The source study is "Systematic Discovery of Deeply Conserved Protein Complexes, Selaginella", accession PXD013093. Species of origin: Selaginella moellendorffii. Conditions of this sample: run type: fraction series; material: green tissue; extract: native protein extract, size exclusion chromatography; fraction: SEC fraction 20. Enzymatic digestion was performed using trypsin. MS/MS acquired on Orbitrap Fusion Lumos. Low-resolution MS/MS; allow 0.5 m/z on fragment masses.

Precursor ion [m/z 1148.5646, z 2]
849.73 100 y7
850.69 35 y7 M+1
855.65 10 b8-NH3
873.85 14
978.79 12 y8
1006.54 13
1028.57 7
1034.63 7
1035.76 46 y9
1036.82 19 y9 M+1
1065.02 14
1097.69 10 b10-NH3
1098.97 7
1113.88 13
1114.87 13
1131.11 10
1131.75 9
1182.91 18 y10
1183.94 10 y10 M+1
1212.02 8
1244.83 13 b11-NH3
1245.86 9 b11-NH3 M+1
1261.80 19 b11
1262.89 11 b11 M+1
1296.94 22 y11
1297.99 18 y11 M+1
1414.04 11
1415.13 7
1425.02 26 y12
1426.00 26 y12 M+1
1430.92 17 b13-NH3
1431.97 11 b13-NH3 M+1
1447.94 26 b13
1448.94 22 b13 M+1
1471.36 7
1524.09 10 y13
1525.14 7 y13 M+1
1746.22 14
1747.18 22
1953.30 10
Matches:
#1 DAVQNNMVQNFGEPFFLAVR, probability 90%
Modifications: none; Theoretical neutral mass: 2295.1106 Da; Intensity explained: 73%; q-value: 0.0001; Precursor neutral mass: 2295.115 Da